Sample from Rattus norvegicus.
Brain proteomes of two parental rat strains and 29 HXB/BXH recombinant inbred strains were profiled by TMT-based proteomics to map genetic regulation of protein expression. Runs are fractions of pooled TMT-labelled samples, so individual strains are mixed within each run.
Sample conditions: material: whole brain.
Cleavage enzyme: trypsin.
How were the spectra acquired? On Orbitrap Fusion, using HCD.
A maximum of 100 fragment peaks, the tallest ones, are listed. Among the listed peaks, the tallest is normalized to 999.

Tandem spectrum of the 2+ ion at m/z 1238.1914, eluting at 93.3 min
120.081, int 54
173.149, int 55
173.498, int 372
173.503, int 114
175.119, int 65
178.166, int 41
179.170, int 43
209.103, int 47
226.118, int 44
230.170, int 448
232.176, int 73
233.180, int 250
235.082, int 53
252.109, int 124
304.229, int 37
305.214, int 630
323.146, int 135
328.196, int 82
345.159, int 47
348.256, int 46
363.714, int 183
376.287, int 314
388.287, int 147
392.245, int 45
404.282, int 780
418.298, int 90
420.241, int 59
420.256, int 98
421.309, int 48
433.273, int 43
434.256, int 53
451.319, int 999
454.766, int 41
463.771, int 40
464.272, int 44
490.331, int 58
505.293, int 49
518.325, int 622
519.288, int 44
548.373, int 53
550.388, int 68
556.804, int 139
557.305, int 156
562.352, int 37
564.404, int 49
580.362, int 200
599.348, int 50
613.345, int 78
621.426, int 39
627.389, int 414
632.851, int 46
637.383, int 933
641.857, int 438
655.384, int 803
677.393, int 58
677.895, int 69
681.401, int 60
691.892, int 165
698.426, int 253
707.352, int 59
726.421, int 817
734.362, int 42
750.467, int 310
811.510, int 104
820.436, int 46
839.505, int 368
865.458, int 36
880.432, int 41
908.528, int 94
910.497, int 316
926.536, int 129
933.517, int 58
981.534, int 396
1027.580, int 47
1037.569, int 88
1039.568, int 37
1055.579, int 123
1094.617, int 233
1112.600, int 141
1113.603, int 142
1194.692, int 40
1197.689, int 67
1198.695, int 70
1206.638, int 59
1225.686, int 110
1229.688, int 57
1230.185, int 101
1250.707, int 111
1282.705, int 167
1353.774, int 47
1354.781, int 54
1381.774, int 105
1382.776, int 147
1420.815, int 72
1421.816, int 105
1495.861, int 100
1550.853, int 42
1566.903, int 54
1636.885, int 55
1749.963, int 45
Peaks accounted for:
mz,ion
451.319,y1
637.383,y3
726.421,b4
655.384,b3
404.282,b1
305.214,tag ion
518.325,b2
641.857,b10^2
627.389,a3
981.534,y6
839.505,b5
910.497,y5
376.287,a1
750.467,y4
698.426,a4
1094.617,y7
580.362,y2
1282.705,b10
1382.776,b11+i
1113.603,b8+i
1112.600,b8
323.146,int(NHA)
926.536,b6
252.109,int(NH)
1055.579,b7
1250.707,y9
1225.686,b9
1381.774,b11
1421.816,y11+i
811.510,a5
1230.185,precursor-NH3^2+i
908.528,b6-H2O
1037.569,b7-H2O
613.345,b9^2
1420.815,y11
1198.695,a9+i
1197.689,a9
490.331,a2
1229.688,precursor-NH3^2
1636.885,y13
1354.781,a11+i
1027.580,a7
209.103,int(HA)
345.159,int(IAC(cam))
1353.774,a11
632.851,b10-H2O^2
1749.963,y14
562.352,y2-H2O
Peptide candidates:
* (tmtpro)-VNHALSEGLGVIAC(cam)IGEK(tmtpro) | 0.99
Mods: a TMTpro tag on the N-terminus, carbamidomethylation on C14 and a TMTpro tag on K18 | Theoretical neutral mass: 2474.3812 Da | Error: -5.2 ppm | Bonds covered: 17 of 17